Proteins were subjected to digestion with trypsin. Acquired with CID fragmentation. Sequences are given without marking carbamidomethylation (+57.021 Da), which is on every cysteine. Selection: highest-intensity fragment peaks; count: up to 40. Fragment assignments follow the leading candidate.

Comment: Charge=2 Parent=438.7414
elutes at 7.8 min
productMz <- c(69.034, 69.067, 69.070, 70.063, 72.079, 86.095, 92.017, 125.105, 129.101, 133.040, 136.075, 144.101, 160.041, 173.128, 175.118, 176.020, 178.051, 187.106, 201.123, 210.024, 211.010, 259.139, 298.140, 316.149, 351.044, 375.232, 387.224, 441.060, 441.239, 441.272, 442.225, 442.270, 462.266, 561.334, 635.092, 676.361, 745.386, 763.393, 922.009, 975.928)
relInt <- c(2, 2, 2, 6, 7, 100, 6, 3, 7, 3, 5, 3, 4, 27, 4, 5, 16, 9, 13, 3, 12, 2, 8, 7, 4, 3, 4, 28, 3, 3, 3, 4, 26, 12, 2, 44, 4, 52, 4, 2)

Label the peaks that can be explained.
immonium V at 72.08, immonium L/I at 86.10, a2 at 173.13, y1 at 175.12, internal VS at 187.11, b2 at 201.12, y2-NH3 at 259.14, b3-H2O at 298.14, b3 at 316.15, y3 at 375.23, internal VSVT at 387.22, y4 at 462.27, y5 at 561.33, y6 at 676.36, y7-H2O at 745.39, y7 at 763.39

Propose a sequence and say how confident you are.
  ISDVSVTR (prob. 99%)

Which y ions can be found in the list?
y1, y3, y4, y5, y6 and y7.

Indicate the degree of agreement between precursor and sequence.
The computed m/z is 438.7429; the error is therefore -3.4 ppm.